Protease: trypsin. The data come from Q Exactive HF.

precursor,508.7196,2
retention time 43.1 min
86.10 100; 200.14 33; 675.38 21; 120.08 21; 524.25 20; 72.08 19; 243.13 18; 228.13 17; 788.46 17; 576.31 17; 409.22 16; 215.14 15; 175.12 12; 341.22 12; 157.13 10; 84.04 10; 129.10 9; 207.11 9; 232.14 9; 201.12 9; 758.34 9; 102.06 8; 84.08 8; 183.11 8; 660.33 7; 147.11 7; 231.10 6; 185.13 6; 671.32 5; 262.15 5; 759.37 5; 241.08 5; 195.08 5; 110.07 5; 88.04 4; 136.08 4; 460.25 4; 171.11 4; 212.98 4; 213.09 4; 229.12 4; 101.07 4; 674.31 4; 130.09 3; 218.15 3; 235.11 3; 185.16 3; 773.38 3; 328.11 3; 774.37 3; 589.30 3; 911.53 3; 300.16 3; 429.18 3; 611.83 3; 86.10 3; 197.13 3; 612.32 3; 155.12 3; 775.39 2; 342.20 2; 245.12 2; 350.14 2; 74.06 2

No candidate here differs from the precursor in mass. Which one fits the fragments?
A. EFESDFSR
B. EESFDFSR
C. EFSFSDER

It's B: EESFDFSR. b and y ions matched: 4 for A, 6 for B and 1 for C.

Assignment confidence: very high, 99%
Peak identities: 120.08 (immonium F); 524.25 (y4); 409.22 (y3); 175.12 (y1); 84.04 (immonium E-H2O); 758.34 (y6); 102.06 (a1); 231.10 (a2); 671.32 (y5); 262.15 (y2); 241.08 (b2-H2O); 88.04 (immonium D); 328.11 (b3-H2O); 245.12 (y2-NH3)